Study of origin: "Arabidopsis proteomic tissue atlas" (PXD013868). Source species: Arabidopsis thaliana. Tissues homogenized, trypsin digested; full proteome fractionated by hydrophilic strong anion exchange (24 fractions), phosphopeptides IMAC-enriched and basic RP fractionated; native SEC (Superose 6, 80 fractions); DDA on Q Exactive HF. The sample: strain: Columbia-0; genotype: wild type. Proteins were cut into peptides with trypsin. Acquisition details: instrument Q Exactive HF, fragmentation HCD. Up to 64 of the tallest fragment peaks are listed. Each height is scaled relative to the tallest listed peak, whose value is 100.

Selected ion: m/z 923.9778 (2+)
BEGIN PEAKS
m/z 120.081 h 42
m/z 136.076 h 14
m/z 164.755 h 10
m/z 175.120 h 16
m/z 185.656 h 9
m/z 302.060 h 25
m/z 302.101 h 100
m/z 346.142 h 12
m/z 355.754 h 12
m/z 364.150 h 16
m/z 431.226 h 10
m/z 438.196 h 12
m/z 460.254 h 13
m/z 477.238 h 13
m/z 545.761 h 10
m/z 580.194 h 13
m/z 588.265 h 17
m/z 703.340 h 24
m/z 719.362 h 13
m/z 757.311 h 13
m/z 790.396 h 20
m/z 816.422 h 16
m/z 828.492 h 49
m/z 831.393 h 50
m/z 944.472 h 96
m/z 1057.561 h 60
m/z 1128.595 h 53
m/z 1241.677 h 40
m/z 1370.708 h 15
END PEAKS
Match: ESFLELAILQNEGVER 0.99
PTMs: none; Calculated mass: 1845.9472 Da; Precursor error: -3.4 ppm; Matched intensity: 63%; Bonds covered: 10 of 15; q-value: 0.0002; Neutral mass: 1845.941 Da; Residues the ladder does not order: E1-F3, N11-E12, G13-E15
Fragment annotation:
120.081 → immonium F
175.120 → y_1
346.142 → b_3-H2O
364.150 → b_3
460.254 → y_4
477.238 → b_4
588.265 → b_5-H2O
703.340 → y_6
719.362 → b_6
790.396 → b_7
831.393 → y_7
944.472 → y_8
1057.561 → y_9
1128.595 → y_10
1241.677 → y_11
1370.708 → y_12